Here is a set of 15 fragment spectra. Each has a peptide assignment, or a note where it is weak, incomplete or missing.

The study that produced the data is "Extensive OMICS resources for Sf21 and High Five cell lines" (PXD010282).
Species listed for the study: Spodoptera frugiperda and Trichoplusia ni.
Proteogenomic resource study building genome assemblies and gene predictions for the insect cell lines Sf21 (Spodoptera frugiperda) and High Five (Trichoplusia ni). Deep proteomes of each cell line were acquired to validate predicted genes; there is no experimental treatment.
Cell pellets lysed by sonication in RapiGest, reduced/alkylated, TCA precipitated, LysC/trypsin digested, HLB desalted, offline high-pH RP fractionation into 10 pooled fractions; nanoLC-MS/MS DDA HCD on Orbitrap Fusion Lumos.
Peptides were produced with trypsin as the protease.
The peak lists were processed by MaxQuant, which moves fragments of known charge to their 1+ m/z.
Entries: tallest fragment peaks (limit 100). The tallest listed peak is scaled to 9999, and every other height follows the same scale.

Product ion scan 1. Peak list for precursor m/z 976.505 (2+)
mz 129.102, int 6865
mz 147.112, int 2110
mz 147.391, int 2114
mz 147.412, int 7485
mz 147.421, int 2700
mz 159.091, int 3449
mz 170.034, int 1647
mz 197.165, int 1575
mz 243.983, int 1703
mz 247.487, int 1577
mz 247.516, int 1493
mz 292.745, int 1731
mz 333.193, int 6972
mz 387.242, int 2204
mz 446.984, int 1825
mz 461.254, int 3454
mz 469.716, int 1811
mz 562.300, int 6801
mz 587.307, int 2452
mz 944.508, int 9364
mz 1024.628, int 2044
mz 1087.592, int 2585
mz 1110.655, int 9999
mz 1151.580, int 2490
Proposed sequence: KLETDLTSEM[Oxidation]LLTGAWK (prob. 90%)
Fragment annotation: 129.102 is y1-H2O+, 147.112 is y1+, 159.091 is imm. W, 333.193 is y2+, 461.254 is y4+, 562.300 is y5+, 587.307 is b5+, 944.508 is precursor-CH4SO++, 1151.580 is y10+

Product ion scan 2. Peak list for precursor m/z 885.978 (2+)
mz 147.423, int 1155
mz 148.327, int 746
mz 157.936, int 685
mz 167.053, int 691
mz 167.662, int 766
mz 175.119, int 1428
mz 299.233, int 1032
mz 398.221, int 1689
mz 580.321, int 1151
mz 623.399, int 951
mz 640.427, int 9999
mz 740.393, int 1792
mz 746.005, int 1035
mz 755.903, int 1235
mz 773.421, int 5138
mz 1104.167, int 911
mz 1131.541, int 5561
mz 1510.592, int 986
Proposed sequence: IFHTVTTTDDPVIRR (prob. 90%)
Fragment annotation: 175.119 is y1+, 398.221 is b3+, 580.321 is b5-H2O+, 623.399 is y5-NH3+, 640.427 is y5+, 755.903 is y13++, 1131.541 is b10+

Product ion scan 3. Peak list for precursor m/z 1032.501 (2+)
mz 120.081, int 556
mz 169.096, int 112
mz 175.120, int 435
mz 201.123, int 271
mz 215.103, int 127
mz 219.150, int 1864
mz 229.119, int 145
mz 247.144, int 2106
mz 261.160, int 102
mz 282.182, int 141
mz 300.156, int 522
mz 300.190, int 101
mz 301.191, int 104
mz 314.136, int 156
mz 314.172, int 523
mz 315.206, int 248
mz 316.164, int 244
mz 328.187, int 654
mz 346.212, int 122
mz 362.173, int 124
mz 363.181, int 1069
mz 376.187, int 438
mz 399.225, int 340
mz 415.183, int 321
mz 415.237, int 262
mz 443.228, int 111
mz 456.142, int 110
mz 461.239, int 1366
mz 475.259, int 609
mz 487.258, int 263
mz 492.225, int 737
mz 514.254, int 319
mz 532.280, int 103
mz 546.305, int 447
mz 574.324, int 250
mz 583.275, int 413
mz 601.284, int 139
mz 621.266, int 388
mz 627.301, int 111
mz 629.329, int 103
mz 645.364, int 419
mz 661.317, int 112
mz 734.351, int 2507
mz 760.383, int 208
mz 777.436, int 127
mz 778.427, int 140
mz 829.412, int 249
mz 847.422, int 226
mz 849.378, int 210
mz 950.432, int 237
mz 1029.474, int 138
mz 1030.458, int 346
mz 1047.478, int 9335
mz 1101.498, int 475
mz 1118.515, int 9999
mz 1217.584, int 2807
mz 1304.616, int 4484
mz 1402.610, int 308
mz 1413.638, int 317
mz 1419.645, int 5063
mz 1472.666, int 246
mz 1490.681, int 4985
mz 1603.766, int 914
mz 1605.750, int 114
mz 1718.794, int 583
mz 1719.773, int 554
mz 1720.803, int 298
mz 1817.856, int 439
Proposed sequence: FVVDLADSVAPTDIEEGMR (prob. 99%)
Fragment annotation: 120.081 is imm. F, 169.096 is internal-AP, 175.120 is y1+, 201.123 is internal-DL-CO, 215.103 is internal-VD, 219.150 is a2+, 229.119 is internal-DL, 247.144 is b2+, 300.156 is internal-DLA, 314.136 is internal-PTD, 314.172 is internal-VVD, 328.187 is internal-VDL, 346.212 is b3+, 363.181 is y3+, 399.225 is internal-VDLA, 415.183 is internal-DLAD, 443.228 is b4-H2O+, 461.239 is b4+, 492.225 is y4+, 574.324 is b5+, 621.266 is y5+, 645.364 is b6+, 734.351 is y6+, 760.383 is b7+, 829.412 is b8-H2O+, 847.422 is b8+, 849.378 is y7+, 950.432 is y8+, 1029.474 is y9-H2O+, 1030.458 is y9-NH3+, 1047.478 is y9+, 1101.498 is y10-NH3+, 1118.515 is y10+, 1217.584 is y11+, 1304.616 is y12+, 1402.610 is y13-NH3+, 1419.645 is y13+, 1472.666 is y14-H2O+, 1490.681 is y14+, 1603.766 is y15+, 1718.794 is y16+, 1817.856 is y17+

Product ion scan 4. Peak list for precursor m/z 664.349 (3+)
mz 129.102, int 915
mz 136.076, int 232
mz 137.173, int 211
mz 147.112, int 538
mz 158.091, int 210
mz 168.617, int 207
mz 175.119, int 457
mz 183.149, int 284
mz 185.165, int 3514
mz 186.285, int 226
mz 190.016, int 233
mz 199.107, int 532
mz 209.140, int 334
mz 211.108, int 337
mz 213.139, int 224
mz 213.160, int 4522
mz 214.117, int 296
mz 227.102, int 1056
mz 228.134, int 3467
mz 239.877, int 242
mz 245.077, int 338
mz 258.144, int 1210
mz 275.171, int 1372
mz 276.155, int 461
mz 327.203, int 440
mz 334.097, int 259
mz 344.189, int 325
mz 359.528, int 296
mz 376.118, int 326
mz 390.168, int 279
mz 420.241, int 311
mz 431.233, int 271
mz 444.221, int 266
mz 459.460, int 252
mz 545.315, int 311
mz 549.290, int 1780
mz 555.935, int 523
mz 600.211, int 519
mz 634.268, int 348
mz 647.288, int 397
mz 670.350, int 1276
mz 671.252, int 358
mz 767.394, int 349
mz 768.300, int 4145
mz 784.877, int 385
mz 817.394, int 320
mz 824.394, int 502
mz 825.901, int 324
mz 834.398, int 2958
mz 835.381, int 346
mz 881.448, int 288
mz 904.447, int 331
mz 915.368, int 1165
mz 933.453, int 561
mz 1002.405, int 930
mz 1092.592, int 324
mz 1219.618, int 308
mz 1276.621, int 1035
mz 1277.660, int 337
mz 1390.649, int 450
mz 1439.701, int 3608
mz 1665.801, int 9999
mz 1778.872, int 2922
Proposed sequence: VLLPEYGGTKVSLENDEK (prob. 50%); alternatively VLLPEYGGTKVSIENDEK (prob. 50%)
These differ only by I and L, which have the same mass.
Fragment annotation (first sequence): 129.102 is y1-H2O+, 136.076 is imm. Y, 147.112 is y1+, 185.165 is a2+, 199.107 is internal-PE-CO, 213.160 is b2+, 227.102 is internal-PE, 245.077 is internal-DE, 258.144 is y2-H2O+, 276.155 is y2+, 390.168 is internal-PEY, 555.935 is y15+++, 634.268 is y5+, 784.877 is y14++, 824.394 is y15-H2O++, 933.453 is y8+, 1219.618 is y11+, 1439.701 is y13+, 1665.801 is y15+, 1778.872 is y16+

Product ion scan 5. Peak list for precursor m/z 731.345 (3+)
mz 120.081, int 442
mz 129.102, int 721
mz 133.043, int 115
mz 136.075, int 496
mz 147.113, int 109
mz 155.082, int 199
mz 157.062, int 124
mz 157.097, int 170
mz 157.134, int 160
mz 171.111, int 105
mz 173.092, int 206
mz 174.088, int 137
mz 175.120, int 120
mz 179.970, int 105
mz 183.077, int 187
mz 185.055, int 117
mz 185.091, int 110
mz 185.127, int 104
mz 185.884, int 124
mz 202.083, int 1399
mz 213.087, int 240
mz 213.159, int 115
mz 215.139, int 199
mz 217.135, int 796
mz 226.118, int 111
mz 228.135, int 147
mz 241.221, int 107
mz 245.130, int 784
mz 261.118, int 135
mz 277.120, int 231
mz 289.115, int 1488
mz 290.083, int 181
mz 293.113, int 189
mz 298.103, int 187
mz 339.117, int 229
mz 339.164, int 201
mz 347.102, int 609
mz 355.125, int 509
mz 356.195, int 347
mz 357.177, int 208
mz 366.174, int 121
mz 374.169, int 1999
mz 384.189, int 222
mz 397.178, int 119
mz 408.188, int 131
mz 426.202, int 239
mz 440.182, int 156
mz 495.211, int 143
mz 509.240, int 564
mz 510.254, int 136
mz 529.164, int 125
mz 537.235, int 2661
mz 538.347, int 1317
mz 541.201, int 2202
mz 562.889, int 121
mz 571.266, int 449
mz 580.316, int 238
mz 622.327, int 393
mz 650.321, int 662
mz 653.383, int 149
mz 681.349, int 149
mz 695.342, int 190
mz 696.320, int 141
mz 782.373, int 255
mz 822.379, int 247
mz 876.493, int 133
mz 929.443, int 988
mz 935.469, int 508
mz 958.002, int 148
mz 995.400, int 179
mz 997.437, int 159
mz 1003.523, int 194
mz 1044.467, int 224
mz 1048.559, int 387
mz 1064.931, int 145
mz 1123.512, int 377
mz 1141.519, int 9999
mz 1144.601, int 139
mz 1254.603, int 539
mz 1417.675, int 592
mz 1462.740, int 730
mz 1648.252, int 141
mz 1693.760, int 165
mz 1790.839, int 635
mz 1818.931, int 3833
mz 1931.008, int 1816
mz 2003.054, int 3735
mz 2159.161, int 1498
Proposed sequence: SNSLPFEYIPDFSDMSSKK (prob. 99%)
Fragment annotation: 120.081 is imm. F, 129.102 is y1-H2O+, 136.075 is imm. Y, 147.113 is y1+, 174.088 is a2+, 185.055 is b2-NH3+, 202.083 is b2+, 261.118 is a3+, 289.115 is b3+, 339.164 is y6-H2O++, 374.169 is internal-PFE, 384.189 is b4-H2O+, 440.182 is internal-FEY, 537.235 is internal-PFEY, 571.266 is y10++, 580.316 is y5+, 650.321 is internal-PFEYI, 695.342 is y6+, 782.373 is y7+, 929.443 is y8+, 1044.467 is y9+, 1123.512 is y10-H2O+, 1141.519 is y10+, 1254.603 is y11+, 1417.675 is y12+, 1693.760 is y14+, 1790.839 is y15+

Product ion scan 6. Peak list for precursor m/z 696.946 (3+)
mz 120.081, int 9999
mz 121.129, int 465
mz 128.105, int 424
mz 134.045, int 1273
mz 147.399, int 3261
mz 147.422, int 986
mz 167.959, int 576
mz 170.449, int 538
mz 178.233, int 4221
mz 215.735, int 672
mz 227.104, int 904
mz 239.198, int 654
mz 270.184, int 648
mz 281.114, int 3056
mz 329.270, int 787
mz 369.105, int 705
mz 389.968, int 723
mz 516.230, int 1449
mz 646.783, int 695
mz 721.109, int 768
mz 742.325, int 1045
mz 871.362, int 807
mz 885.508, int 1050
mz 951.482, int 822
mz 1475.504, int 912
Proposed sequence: KEEEPEESDDDMGFGLFD (prob. 90%)
Fragment annotation: 120.081 is imm. F, 134.045 is y1+, 227.104 is internal-EP, 281.114 is y2+, 516.230 is b4+, 742.325 is b6+, 871.362 is b7+

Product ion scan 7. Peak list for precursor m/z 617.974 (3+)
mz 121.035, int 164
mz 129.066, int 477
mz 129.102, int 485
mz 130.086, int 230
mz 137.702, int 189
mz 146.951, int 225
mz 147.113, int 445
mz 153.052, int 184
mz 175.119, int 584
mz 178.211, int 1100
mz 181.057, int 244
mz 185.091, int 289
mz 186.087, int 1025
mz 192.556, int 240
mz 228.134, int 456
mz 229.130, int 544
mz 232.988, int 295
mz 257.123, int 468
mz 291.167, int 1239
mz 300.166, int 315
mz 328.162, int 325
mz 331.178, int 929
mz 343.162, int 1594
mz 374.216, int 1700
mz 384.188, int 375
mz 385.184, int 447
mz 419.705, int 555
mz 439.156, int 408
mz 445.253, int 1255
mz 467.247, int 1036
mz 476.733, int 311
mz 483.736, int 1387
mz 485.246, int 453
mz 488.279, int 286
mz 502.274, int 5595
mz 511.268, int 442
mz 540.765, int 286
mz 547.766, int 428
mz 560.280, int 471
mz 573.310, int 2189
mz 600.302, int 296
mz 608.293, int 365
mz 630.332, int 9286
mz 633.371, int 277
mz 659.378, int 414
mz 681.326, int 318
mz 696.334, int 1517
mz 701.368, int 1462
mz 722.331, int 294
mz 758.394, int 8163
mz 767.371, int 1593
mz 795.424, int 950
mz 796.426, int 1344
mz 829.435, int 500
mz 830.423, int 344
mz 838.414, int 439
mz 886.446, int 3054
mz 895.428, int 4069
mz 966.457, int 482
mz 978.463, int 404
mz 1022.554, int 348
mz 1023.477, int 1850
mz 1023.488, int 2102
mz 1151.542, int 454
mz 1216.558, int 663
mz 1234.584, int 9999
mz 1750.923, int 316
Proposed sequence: LNDPAGGAAAGAGAGAGAGAGAAR (prob. 99%)
Fragment annotation: 129.066 is internal-AG, 175.119 is y1+, 186.087 is internal-AGG, 228.134 is b2+, 229.130 is y2-NH3+, 257.123 is internal-AGGA, 300.166 is y3-NH3+, 343.162 is b3+, 374.216 is y4+, 445.253 is y5+, 485.246 is y6-NH3+, 502.274 is y6+, 573.310 is y7+, 630.332 is y8+, 696.334 is b8+, 701.368 is y9+, 758.394 is y10+, 767.371 is b9+, 829.435 is y11+, 838.414 is b10+, 886.446 is y12+, 895.428 is b11+, 966.457 is b12+, 1023.488 is b13+, 1151.542 is b15+

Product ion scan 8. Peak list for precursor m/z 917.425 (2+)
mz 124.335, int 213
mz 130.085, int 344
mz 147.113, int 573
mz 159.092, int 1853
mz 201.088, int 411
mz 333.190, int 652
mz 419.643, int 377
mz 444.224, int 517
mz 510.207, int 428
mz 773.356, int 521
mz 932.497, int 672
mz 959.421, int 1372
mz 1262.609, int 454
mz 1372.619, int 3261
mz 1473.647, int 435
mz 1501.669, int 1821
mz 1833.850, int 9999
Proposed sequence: RMGAEVEADQLGDEWK (prob. 90%)
Fragment annotation: 130.085 is y1-NH3+, 147.113 is y1+, 159.092 is imm. W, 201.088 is internal-AE, 333.190 is y2+, 444.224 is y3-H2O+, 773.356 is b7+, 959.421 is b9+, 1372.619 is b13+, 1501.669 is b14+, 1833.850 is precursor+

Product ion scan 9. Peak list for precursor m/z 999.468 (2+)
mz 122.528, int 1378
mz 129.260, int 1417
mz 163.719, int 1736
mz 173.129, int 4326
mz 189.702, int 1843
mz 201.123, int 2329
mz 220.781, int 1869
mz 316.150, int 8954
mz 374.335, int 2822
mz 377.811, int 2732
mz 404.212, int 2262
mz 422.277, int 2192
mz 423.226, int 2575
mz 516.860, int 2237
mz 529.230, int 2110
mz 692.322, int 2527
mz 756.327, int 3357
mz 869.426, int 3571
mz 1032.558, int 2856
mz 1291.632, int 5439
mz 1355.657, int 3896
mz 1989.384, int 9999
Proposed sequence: SLDAQQMQQVLDAM[Oxidation]FEK (prob. 90%)
Fragment annotation: 173.129 is a2+, 201.123 is b2+, 316.150 is b3+, 423.226 is y3+, 756.327 is y6+, 1291.632 is y11-CH4SO+, 1355.657 is y11+

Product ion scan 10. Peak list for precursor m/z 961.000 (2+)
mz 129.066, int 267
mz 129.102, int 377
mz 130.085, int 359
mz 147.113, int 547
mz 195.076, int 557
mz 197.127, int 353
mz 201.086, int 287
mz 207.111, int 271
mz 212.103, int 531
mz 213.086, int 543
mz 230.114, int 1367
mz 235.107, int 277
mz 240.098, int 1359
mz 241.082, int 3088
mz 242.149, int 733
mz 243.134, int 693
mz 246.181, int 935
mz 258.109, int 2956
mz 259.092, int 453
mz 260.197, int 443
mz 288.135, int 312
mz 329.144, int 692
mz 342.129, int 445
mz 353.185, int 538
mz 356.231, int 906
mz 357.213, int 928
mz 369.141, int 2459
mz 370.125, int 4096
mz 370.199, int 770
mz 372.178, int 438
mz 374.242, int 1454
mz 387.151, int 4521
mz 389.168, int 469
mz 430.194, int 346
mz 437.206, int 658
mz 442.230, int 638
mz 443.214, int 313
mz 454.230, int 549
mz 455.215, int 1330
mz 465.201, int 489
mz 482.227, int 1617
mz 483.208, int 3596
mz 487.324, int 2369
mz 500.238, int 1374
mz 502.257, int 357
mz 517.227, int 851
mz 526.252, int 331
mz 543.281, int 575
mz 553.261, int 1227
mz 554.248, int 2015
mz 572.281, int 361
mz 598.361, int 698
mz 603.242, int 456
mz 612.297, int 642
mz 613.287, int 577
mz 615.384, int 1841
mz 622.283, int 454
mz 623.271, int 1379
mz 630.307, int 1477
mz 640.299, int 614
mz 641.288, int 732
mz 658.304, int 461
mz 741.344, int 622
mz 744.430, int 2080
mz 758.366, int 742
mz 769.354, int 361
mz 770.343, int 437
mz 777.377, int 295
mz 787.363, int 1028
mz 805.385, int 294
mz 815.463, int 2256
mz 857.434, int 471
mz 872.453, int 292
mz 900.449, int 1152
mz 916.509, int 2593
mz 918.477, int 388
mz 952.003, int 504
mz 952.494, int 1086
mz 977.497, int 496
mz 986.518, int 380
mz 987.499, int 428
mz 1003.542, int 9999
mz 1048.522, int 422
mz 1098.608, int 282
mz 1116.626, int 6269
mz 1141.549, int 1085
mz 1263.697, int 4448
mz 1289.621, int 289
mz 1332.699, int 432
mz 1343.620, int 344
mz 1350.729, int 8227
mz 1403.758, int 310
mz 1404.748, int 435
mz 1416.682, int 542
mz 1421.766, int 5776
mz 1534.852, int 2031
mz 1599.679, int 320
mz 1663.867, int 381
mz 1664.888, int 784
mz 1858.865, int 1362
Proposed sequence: QEELASFISTAEQLQVK (prob. 99%)
Fragment annotation: 129.102 is y1-H2O+, 130.085 is y1-NH3+, 147.113 is y1+, 201.086 is internal-AE, 207.111 is internal-SF-CO, 230.114 is a2+, 235.107 is internal-SF, 240.098 is b2-H2O+, 241.082 is b2-NH3+, 242.149 is internal-QL, 243.134 is internal-EL, 246.181 is y2+, 258.109 is b2+, 259.092 is internal-EE, 329.144 is internal-AEQ, 356.231 is y3-H2O+, 357.213 is y3-NH3+, 369.141 is b3-H2O+, 370.125 is b3-NH3+, 372.178 is internal-EEL, 374.242 is y3+, 387.151 is b3+, 389.168 is internal-STAE, 430.194 is internal-TAEQ, 442.230 is internal-AEQL, 443.214 is internal-EELA, 482.227 is b4-H2O+, 483.208 is b4-NH3+, 487.324 is y4+, 500.238 is b4+, 553.261 is b5-H2O+, 554.248 is b5-NH3+, 598.361 is y5-NH3+, 615.384 is y5+, 630.307 is a6+, 640.299 is b6-H2O+, 658.304 is b6+, 744.430 is y6+, 787.363 is b7-H2O+, 815.463 is y7+, 900.449 is b8-H2O+, 916.509 is y8+, 952.003 is precursor-H2O++, 952.494 is precursor-NH3++, 986.518 is y9-NH3+, 1003.542 is y9+, 1098.608 is y10-H2O+, 1116.626 is y10+, 1263.697 is y11+, 1350.729 is y12+, 1403.758 is y13-H2O+, 1404.748 is y13-NH3+, 1421.766 is y13+, 1534.852 is y14+

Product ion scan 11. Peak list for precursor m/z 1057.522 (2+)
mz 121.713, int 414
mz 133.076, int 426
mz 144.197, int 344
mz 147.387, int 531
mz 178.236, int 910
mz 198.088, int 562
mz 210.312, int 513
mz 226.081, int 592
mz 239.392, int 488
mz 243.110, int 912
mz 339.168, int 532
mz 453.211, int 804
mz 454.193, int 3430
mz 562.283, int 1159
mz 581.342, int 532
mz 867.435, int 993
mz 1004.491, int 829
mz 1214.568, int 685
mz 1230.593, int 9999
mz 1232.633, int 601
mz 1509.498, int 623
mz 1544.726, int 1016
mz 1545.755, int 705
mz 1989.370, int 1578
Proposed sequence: QNLDVSNLPESNLQAEQSK (prob. 90%)
Fragment annotation: 226.081 is b2-NH3+, 243.110 is b2+, 339.168 is b3-NH3+, 453.211 is b4-H2O+, 454.193 is b4-NH3+, 562.283 is y5+, 867.435 is b8-NH3+, 1004.491 is y9+, 1230.593 is y11+, 1544.726 is y14+

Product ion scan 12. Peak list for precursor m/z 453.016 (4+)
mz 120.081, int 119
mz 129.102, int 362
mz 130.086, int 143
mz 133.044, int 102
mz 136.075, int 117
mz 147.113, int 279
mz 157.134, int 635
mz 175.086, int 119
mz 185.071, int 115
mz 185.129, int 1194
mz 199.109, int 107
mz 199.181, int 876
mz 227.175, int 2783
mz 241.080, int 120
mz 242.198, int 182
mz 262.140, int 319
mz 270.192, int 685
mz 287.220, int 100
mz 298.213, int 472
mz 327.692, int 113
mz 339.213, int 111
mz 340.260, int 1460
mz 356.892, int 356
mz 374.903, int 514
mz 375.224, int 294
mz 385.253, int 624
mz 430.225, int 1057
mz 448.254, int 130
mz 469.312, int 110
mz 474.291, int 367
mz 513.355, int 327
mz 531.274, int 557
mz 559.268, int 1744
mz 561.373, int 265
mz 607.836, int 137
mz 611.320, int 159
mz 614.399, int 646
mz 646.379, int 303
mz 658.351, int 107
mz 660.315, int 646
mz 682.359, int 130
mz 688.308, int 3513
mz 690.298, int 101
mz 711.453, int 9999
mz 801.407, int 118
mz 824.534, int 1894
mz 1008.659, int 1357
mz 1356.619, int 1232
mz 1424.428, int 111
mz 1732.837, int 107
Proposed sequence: RIC[Carbamidomethyl]EEIAIIPTKPLR (prob. 99%)
Fragment annotation: 133.044 is imm. C(cam), 157.134 is internal-IA-CO, 185.129 is internal-IA, 199.109 is internal-PT, 199.181 is internal-II-CO, 227.175 is internal-II, 242.198 is a2+, 270.192 is b2+, 298.213 is internal-IAI, 385.253 is y3+, 430.225 is b3+, 469.312 is y8++, 513.355 is y4+, 531.274 is a4+, 559.268 is b4+, 561.373 is y10++, 614.399 is y5+, 660.315 is a5+, 688.308 is b5+, 711.453 is y6+, 801.407 is b6+, 824.534 is y7+, 1008.659 is y9+

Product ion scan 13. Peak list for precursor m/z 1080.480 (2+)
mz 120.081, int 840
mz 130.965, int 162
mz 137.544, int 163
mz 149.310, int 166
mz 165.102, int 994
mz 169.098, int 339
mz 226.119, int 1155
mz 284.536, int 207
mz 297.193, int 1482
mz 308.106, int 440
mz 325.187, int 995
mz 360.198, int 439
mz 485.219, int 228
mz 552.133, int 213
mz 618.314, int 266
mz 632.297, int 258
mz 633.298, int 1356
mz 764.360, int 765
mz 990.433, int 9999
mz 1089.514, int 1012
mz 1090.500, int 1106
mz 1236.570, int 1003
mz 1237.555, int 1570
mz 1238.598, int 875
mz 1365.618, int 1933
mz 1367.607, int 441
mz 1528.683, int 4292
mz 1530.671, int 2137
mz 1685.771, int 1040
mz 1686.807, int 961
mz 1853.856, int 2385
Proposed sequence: FC[Carbamidomethyl]PAGVYEFVPMESGEGQR (prob. 90%)
Fragment annotation: 120.081 is imm. F, 169.098 is internal-PA, 226.119 is internal-PAG, 308.106 is b2+, 325.187 is internal-PAGV, 360.198 is y3+, 632.297 is b6+, 633.298 is y6+, 990.433 is y9+, 1089.514 is y10+, 1236.570 is y11+, 1365.618 is y12+, 1528.683 is y13+

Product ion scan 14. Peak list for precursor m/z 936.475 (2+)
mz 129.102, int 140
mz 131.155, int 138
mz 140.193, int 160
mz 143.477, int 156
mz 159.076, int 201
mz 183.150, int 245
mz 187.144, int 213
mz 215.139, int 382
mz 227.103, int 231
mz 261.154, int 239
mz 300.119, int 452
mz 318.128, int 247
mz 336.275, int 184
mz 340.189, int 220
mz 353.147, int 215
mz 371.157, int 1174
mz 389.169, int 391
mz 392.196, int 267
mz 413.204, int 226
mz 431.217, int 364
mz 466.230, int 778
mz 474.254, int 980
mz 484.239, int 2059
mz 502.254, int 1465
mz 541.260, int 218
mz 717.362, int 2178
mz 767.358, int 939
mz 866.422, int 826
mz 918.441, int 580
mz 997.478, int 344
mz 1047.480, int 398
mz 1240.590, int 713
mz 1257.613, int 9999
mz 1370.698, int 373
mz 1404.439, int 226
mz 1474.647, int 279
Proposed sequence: ASETLIPLESNPEVMNK (prob. 99%)
Fragment annotation: 129.102 is y1-H2O+, 159.076 is b2+, 187.144 is internal-TL-CO, 215.139 is internal-TL, 227.103 is internal-PE, 261.154 is y2+, 300.119 is internal-SET-H2O, 318.128 is internal-SET, 340.189 is internal-PLE, 371.157 is b4-H2O+, 389.169 is b4+, 392.196 is y3+, 431.217 is internal-SETL, 474.254 is a5+, 484.239 is b5-H2O+, 502.254 is b5+, 541.260 is internal-PLESN, 717.362 is y6+, 918.441 is y8+, 1047.480 is y9+, 1240.590 is y11-NH3+, 1257.613 is y11+, 1370.698 is y12+

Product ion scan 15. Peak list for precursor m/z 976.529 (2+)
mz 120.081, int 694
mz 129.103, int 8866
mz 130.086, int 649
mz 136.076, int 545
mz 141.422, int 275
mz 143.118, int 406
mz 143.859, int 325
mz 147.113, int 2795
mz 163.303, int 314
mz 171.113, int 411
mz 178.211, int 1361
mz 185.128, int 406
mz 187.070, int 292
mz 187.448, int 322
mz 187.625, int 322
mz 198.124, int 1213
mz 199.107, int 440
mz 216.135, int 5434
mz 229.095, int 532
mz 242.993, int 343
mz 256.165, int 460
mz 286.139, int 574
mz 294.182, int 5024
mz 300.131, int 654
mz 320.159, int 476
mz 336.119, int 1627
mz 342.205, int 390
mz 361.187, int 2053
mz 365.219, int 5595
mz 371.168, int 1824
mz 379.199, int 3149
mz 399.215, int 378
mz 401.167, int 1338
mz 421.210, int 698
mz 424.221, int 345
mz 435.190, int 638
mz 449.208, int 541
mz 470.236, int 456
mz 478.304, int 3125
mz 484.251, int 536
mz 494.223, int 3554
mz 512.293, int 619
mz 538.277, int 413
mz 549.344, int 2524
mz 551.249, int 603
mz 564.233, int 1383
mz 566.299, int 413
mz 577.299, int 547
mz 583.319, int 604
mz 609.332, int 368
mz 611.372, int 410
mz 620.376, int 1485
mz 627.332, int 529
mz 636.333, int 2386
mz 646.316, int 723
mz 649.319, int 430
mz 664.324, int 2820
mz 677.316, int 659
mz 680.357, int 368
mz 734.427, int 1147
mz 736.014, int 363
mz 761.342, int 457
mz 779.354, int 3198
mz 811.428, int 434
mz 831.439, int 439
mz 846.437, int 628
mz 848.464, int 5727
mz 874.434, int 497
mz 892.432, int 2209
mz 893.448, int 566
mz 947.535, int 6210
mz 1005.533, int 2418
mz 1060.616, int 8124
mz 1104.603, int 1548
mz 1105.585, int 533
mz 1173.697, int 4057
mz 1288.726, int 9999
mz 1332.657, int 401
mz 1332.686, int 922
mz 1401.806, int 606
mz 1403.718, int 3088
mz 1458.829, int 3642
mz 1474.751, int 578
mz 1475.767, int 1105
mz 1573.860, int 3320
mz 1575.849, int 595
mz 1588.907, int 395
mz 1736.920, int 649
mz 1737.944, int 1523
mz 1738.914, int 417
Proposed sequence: SKYDGIDILVNNAAIAFK (prob. 99%)
Fragment annotation: 120.081 is imm. F, 129.103 is y1-H2O+, 130.086 is y1-NH3+, 136.076 is imm. Y, 143.118 is internal-GI-CO, 147.113 is y1+, 171.113 is internal-GI, 185.128 is internal-AI, 198.124 is b2-H2O+, 199.107 is b2-NH3+, 216.135 is b2+, 229.095 is internal-NN, 256.165 is internal-AAI, 286.139 is internal-DGI, 294.182 is y2+, 300.131 is internal-NNA, 336.119 is internal-YDG, 342.205 is internal-IDI, 361.187 is b3-H2O+, 365.219 is y3+, 371.168 is internal-NNAA, 379.199 is b3+, 401.167 is internal-DGID, 478.304 is y4+, 494.223 is b4+, 549.344 is y5+, 551.249 is b5+, 620.376 is y6+, 636.333 is a6+, 646.316 is b6-H2O+, 664.324 is b6+, 734.427 is y7+, 761.342 is b7-H2O+, 779.354 is b7+, 831.439 is y8-NH3+, 848.464 is y8+, 874.434 is b8-H2O+, 892.432 is b8+, 947.535 is y9+, 1005.533 is b9+, 1060.616 is y10+, 1104.603 is b10+, 1173.697 is y11+, 1288.726 is y12+, 1332.686 is b12+, 1401.806 is y13+, 1403.718 is b13+, 1458.829 is y14+, 1474.751 is b14+, 1573.860 is y15+, 1736.920 is y16+